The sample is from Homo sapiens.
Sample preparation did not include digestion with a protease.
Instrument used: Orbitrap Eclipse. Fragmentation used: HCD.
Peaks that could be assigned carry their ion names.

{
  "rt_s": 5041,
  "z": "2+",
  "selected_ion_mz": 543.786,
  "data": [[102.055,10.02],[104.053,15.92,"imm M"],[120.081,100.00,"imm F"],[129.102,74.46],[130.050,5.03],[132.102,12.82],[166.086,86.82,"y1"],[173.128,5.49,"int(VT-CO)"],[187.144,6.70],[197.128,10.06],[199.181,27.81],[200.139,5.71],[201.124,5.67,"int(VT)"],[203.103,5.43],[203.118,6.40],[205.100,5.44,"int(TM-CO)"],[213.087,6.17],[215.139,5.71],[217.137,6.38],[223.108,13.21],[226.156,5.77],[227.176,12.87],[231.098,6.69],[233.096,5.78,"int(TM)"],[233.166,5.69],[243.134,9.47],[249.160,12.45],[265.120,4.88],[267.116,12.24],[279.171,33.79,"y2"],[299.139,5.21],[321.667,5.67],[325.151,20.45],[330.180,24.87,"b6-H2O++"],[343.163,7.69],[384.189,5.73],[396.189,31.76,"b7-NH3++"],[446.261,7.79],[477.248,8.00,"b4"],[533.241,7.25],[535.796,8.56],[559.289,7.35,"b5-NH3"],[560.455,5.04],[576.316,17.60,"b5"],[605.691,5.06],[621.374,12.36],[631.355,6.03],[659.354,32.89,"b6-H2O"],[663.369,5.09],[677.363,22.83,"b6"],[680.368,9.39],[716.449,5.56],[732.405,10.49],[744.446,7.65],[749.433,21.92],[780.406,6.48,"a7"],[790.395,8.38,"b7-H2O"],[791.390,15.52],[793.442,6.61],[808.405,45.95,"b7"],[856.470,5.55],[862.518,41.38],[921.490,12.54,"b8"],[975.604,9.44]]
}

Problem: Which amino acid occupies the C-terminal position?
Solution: F, that is, phenylalanine.

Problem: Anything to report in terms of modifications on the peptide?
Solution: No, none.

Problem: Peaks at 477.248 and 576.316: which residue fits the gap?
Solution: Here the gap is 99.068, a match for valine (V) with its residue mass of 99.068.

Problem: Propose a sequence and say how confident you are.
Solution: KFSNVTMLF, probability 99%

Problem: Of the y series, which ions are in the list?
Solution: y1 and y2.

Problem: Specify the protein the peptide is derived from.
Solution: Guanylate cyclase soluble subunit alpha-1 (GUCY1A1, Q02108), residues 476 to 484.

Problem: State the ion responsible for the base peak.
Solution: For m/z 120.081, the assignment is imm F: the immonium ion of phenylalanine.

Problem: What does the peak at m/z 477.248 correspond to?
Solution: For m/z 477.248, the assignment is b4: the first 4 residues (KFSN), charge 1+.